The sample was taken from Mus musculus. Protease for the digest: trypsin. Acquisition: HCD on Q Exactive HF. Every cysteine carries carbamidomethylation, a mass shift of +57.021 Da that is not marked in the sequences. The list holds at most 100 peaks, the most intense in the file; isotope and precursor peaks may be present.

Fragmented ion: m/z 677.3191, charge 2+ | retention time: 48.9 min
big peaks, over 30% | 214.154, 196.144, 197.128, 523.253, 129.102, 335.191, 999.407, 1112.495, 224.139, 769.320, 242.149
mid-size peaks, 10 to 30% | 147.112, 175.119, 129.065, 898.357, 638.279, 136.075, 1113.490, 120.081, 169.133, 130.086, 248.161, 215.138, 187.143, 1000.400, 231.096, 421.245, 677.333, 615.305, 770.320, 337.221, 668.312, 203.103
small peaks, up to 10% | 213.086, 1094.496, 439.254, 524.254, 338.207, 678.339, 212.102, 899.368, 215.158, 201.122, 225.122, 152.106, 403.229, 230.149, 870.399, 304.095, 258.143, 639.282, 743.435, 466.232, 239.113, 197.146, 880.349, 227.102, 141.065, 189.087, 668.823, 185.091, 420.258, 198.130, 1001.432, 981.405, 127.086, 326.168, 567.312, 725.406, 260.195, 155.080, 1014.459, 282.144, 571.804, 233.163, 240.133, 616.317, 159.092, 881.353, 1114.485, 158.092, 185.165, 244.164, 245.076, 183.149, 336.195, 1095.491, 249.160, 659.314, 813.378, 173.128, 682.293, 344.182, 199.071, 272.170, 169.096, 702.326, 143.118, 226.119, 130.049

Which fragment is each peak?
129.102 [y1-H2O]; 130.086 [y1-NH3]; 147.112 [y1]; 187.143 [int(LT-CO)]; 189.087 [int(ST)]; 197.128 [int(LT-H2O)]; 198.130 [int(LT-H2O)+i]; 203.103 [int(TE-CO)]; 213.086 [int(TE-H2O)]; 214.154 [a2]; 215.138 [int(LT)]; 215.158 [a2+i]; 224.139 [b2-H2O]; 225.122 [b2-NH3]; 230.149 [y2-H2O]; 231.096 [int(TE)]; 242.149 [b2]; 248.161 [y2]; 304.095 [int(MDG)]; 326.168 [int(LTE-H2O)]; 335.191 [y3]; 336.195 [y3+i]; 337.221 [b3-H2O]; 338.207 [b3-NH3]; 344.182 [int(LTE)]; 439.254 [b4-NH3]; 466.232 [y4]; 523.253 [y5]; 524.254 [y5+i]; 567.312 [b5-H2O]; 638.279 [y6]; 639.282 [y6+i]; 668.312 [p-H2O^2]; 769.320 [y7]; 770.320 [y7+i]; 813.378 [b7-H2O]; 870.399 [b8-H2O]; 880.349 [y8-H2O]; 881.353 [y8-H2O+i]; 898.357 [y8]; 899.368 [y8+i]; 981.405 [y9-H2O]; 999.407 [y9]; 1001.432 [b9-H2O]; 1112.495 [y10]; 1113.490 [y10+i]; 1114.485 [y10+2i]

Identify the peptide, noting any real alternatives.
QILTEMDGMSTK 0.99

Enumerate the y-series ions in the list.
y1, y2, y3, y4, y5, y6, y7, y8, y9 and y10.